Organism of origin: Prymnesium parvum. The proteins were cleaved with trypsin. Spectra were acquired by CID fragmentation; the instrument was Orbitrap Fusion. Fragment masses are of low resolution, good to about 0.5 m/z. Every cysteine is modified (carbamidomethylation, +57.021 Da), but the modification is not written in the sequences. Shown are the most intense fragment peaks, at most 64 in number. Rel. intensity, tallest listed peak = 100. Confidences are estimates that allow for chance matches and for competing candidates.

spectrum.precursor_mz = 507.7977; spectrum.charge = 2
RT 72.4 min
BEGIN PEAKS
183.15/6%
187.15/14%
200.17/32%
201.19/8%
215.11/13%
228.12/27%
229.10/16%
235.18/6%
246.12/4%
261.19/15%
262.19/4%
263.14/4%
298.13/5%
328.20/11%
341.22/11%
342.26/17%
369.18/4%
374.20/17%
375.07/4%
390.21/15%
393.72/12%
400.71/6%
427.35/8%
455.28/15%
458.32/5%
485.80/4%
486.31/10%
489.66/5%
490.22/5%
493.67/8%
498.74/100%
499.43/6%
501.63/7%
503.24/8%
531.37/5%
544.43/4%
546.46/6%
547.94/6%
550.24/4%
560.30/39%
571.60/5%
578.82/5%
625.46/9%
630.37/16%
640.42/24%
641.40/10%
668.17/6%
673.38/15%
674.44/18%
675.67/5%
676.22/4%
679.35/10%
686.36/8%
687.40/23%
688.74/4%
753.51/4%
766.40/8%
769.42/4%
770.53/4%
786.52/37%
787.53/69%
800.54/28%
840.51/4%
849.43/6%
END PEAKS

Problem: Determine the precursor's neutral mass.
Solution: Neutral mass: 1013.581 Da; formula: (m/z − 1.00728) × 2.

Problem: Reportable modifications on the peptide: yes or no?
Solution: The answer is no.

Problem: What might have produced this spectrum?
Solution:
#1 VELLGLSQR [99%]

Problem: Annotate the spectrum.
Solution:
- 229.10: b2
- 328.20: y6-18^2
- 342.26: b3
- 390.21: y3
- 393.72: y7^2
- 455.28: b4
- 486.31: y4-17
- 498.74: p-18^2
- 503.24: y4
- 560.30: y5
- 625.46: b6
- 673.38: y6
- 769.42: y7-17
- 786.52: y7
- 840.51: b8

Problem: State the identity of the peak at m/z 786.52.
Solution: m/z 786.52 corresponds to y7, i.e. the last 7 residues (LLGLSQR), charge 1+.